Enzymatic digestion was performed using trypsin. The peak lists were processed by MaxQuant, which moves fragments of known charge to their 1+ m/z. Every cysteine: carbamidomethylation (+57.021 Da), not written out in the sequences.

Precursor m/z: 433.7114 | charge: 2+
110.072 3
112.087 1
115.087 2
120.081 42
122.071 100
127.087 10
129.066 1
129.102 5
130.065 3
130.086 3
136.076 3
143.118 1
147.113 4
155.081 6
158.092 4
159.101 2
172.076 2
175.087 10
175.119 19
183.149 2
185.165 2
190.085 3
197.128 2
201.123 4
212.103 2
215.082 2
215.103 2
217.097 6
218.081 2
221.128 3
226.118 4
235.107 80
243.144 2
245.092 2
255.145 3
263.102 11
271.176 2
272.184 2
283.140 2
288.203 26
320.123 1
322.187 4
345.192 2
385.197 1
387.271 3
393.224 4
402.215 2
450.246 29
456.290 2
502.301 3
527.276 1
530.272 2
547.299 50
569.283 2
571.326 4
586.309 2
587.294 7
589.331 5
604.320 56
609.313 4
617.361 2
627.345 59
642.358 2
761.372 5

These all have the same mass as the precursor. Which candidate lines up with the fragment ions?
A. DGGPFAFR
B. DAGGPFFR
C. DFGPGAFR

Answer: C

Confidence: secure
Peak annotations:
ion	m/z
a2	235.11
y6	604.32
y5	547.30
immonium F	120.08
y4	450.25
y1	175.12
b2	263.10
internal-GP-CO	127.09
y6-NH3	587.29
internal-GP	155.08
y2	322.19
y3	393.22
internal-PGA	226.12
y1-NH3	158.09
internal-GPG	212.10
internal-GPGA	283.14
b2-H2O	245.09
y5-NH3	530.27
b3	320.12
immonium R-NH3	112.09
internal-GA	129.07